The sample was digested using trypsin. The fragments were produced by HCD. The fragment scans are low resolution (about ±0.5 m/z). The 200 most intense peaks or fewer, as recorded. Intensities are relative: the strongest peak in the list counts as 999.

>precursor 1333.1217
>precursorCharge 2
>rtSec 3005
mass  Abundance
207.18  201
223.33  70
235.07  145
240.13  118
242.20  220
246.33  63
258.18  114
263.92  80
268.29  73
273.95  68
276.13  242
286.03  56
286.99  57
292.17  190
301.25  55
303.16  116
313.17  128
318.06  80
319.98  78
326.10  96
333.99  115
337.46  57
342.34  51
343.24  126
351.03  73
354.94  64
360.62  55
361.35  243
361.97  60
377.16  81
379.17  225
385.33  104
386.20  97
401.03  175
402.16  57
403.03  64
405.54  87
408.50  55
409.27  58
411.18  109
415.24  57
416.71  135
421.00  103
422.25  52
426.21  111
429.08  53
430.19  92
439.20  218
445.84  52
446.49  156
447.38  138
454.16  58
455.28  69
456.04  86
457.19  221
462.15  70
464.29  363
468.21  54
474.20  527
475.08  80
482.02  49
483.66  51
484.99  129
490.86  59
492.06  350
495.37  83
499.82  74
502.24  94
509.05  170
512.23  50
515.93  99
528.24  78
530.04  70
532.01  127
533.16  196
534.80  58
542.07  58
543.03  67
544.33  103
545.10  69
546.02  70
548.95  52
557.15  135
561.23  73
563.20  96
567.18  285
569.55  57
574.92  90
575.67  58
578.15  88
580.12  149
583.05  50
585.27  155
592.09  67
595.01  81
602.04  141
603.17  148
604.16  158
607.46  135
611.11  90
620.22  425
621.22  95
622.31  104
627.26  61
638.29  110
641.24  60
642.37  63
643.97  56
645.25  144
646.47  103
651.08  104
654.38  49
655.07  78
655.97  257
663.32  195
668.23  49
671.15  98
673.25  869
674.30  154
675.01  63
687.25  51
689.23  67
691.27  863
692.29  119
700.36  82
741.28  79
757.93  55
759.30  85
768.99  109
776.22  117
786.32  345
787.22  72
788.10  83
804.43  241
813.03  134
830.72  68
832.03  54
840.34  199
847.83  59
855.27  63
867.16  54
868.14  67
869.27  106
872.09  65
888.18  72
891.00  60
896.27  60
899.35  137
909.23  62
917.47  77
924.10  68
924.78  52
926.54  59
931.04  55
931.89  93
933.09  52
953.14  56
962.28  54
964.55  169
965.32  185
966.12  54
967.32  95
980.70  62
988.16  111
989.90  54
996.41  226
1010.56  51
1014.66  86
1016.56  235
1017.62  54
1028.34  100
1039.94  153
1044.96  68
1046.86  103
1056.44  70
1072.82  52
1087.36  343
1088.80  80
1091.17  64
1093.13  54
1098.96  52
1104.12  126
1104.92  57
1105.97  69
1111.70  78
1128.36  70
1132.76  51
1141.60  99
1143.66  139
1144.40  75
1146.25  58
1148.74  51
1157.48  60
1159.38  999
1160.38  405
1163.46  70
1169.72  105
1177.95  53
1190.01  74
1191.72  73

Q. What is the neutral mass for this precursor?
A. Neutral mass = 2 × (m/z − 1.00728) = 2664.229 Da.

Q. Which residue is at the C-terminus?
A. Lysine [K].

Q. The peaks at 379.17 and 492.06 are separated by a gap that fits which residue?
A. The peaks are 112.89 apart, matching leucine or isoleucine (L/I) with residue mass 113.08.

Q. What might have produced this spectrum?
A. {"SFGSLQAILEEDTDYRGSEQYEK": 0.99}

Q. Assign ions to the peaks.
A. 235.07 [b2], 276.13 [y2], 292.17 [b3], 379.17 [b4], 439.20 [y3], 464.29 [a5], 474.20 [b5-H2O], 475.08 [b5-H2O+i], 492.06 [b5], 567.18 [y4], 603.17 [b6-NH3], 620.22 [b6], 621.22 [b6+i], 663.32 [a7], 673.25 [b7-H2O], 691.27 [b7], 692.29 [b7+i], 786.32 [b8-H2O], 787.22 [b8-H2O+i], 804.43 [b8], 840.34 [y7], 899.35 [b9-H2O], 917.47 [b9], 996.41 [y8], 1087.36 [y18(2+)], 1157.48 [b11-H2O], 1159.38 [y9], 1160.38 [y9+i]

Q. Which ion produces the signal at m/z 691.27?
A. The peak at m/z 691.27 is assigned to b7, which represents the first 7 residues (SFGSLQA), charge 1+.

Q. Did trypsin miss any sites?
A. 1 (after R16).